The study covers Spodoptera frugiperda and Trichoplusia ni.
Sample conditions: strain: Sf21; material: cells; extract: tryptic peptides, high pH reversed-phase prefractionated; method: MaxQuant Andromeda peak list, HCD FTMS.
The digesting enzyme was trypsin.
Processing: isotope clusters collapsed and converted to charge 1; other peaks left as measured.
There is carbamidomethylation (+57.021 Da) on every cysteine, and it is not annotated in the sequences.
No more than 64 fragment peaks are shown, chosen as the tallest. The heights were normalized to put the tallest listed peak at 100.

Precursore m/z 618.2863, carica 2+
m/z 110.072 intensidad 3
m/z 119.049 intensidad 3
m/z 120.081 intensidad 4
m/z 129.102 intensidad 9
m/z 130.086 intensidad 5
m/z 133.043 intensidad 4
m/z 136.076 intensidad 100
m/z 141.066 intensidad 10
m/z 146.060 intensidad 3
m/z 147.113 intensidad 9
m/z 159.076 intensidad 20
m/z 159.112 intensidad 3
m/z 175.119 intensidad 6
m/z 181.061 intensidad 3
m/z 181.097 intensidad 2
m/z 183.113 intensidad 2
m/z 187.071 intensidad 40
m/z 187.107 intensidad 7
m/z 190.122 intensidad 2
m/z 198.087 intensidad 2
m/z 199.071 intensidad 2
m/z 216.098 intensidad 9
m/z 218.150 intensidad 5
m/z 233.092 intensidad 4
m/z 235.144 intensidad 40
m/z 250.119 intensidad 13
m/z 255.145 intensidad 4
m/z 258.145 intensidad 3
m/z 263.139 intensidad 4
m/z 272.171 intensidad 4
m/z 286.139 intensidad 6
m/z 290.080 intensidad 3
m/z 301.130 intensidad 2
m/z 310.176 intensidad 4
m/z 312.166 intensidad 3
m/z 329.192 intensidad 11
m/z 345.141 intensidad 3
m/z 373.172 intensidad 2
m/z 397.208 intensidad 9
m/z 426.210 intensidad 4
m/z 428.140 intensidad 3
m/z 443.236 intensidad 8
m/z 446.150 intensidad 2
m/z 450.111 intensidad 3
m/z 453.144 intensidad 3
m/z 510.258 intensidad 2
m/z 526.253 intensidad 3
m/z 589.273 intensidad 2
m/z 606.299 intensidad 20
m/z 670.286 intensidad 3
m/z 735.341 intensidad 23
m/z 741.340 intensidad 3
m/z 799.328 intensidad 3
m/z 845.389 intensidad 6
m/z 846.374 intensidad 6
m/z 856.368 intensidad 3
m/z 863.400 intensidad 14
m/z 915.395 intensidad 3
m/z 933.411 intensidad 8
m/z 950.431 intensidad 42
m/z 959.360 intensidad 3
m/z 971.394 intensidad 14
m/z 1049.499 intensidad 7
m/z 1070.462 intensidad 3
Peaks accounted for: 175.119 is y1 +R, 272.171 is y2 +P, 329.192 is y3 +G, 443.236 is y4 +N, 606.299 is y5 +Y, 735.341 is y6 +E, 863.400 is y7 +Q, 950.431 is y8 +S, 1049.499 is y9 +V, 187.071 is b2 +GE, 286.139 is b3 +V, 373.172 is b4 +S, 255.145 is y2-NH3, 312.166 is y3-NH3, 426.210 is y4-NH3, 589.273 is y5-NH3, 845.389 is y7-H2O, 846.374 is y7-NH3, 933.411 is y8-NH3, 159.076 is a2, 258.145 is a3, 159.112 is internal-VS-CO, 187.107 is internal-VS, 198.087 is internal-SQ-H2O, 216.098 is internal-SQ, 345.141 is internal-SQE, 136.076 is Y immonium
Hits:
* GEVSQEYNGPR: near certain, 99%
Mods: none | Chemical formula: C51H78N16O20 | Monoisotopic mass: 1234.5578 Da | Precursor mass error: +0.2 ppm | Explained intensity: 65% | Backbone bonds with an ion: 9 of 10 | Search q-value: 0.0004 | Measured neutral mass: 1234.558 Da